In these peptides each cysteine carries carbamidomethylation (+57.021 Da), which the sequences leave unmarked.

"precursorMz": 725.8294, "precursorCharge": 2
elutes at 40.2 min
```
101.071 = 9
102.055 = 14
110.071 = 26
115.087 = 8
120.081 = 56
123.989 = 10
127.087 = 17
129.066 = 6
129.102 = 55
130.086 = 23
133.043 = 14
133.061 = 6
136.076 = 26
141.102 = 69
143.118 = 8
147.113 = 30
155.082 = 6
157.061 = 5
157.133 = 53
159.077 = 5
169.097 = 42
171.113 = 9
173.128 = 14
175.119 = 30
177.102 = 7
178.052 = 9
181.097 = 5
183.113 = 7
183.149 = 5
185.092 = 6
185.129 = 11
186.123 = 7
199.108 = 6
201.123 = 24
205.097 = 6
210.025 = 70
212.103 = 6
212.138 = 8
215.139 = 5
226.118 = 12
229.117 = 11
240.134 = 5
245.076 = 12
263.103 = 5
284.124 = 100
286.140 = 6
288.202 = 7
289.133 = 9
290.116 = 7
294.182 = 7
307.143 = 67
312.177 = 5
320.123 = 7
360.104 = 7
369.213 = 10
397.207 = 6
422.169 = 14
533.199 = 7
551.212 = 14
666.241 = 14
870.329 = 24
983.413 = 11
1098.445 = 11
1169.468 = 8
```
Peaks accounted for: imm(E) 102.055, imm(F) 120.081, y1-H2O 129.102, y1-NH3 130.086, imm(C(cam)) 133.043, y1 147.113, a2 157.133, b2 185.129, int(PAD) 284.124, int(DLG) 286.140, y2-H2O 289.133, y2-NH3 290.116, y2 307.143, int(GFD) 320.123, int(DED) 360.104, int(IPAD) 397.207, y3 422.169, y4-H2O 533.199, y4 551.212, y5 666.241, y7 870.329, y8 983.413, y9 1098.445, y10 1169.468
Proposed peptide: AIPADLGFDEDCK
Probability: 0.99
PTMs: only the fixed ones; Elemental formula: C62H95N15O23S; Error: -0.2 ppm; Bonds covered: 10 of 12; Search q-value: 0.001; Measured neutral mass: 1449.644 Da; Specificity: one end was not made by the enzyme

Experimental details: Proteolysis: trypsin. Fragmentation = HCD.